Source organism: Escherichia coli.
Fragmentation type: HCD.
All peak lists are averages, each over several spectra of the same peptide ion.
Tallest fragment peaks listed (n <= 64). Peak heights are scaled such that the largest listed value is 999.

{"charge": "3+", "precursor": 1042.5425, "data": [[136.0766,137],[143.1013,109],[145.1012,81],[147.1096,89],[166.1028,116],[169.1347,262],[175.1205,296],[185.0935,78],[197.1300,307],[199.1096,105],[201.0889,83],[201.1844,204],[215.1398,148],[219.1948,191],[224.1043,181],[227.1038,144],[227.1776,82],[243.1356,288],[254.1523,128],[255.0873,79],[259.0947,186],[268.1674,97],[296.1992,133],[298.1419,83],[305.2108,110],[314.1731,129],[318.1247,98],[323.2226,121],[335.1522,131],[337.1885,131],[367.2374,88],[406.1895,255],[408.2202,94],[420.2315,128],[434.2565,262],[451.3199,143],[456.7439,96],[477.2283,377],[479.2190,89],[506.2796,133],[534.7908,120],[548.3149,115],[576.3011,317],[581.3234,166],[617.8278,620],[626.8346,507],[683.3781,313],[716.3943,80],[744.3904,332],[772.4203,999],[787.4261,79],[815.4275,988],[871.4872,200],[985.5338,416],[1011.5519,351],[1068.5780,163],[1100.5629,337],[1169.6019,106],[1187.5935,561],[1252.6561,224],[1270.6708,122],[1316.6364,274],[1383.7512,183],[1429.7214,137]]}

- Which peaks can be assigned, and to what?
  y1 175.12
y2 335.15
y3 406.19
y4 477.23
y5 576.30
y7 772.42
y8 871.49
y9 985.53
y10 1100.56
y11 1187.59
y12 1316.64
y13 1429.72
b1 434.26
b2 581.32
b3 744.39
b4 815.43
b6 1011.55
b7 1068.58
b9 1270.67
b10 1383.75
y2-NH3 318.12
b9-H2O 1252.66
a3 716.39
a4 787.43
internal PV-CO 169.13
internal PV 197.13
internal EA 201.09
internal TL 215.14
internal LL 227.18
internal LE 243.14
internal PVG 254.15
internal APV 268.17
internal VPV 296.20
internal LEA 314.17
internal PVVA 367.24
immonium Y 136.08
cleaved tag 305.21

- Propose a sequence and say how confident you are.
  (itraq8)-EFYAPVGTTLLEALESN(deam)NVPVVAAC(cam)R
Reliability: strong
Alternatives: nothing close

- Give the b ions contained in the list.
  b1, b2, b3, b4, b6, b7, b9 and b10.

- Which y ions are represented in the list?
  y1, y2, y3, y4, y5, y7, y8, y9, y10, y11, y12 and y13.